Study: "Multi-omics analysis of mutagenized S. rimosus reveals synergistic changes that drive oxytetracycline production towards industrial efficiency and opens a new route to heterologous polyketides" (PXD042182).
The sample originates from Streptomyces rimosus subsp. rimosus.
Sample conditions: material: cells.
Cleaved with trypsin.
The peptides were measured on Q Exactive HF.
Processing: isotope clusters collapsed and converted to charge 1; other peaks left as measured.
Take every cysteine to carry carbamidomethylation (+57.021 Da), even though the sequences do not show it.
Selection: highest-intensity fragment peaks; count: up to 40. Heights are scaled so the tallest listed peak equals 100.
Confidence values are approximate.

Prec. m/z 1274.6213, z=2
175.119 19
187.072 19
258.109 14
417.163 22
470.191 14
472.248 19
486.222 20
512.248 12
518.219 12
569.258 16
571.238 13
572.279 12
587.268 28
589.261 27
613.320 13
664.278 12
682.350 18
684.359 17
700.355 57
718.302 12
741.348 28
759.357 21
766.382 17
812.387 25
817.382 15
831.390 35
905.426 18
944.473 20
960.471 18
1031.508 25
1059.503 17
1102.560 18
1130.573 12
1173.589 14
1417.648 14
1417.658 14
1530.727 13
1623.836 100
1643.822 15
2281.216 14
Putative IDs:
1. ITAGELDPYAAADELIAGLTGEETAG, probability 0.85
2. none of these, probability 0.15
Modifications: none
Mass error: +2.1 ppm
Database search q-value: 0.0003
Source protein: GTPase (SRIMR7_12430, A0ABY3YYS7)
Residues: 297-322
Organism: Streptomyces rimosus
Precursor neutral mass: 2547.228 Da
Ions assigned:
175.119 19 n/a
187.072 19 n/a
258.109 14 internal-AGE
417.163 22 internal-TGEE
470.191 14 n/a
472.248 19 b5
486.222 20 n/a
512.248 12 n/a
518.219 12 n/a
569.258 16 n/a
571.238 13 n/a
572.279 12 n/a
587.268 28 n/a
589.261 27 internal-PYAAAD
613.320 13 n/a
664.278 12 y7
682.350 18 b7-H2O
684.359 17 n/a
700.355 57 b7
718.302 12 n/a
741.348 28 n/a
759.357 21 y8-H2O
766.382 17 n/a
812.387 25 n/a
817.382 15 n/a
831.390 35 n/a
905.426 18 y10
944.473 20 n/a
960.471 18 b9
1031.508 25 b10
1059.503 17 n/a
1102.560 18 b11
1130.573 12 n/a
1173.589 14 b12
1417.648 14 b14
1417.658 14 n/a
1530.727 13 b15
1623.836 100 n/a
1643.822 15 b16
2281.216 14 n/a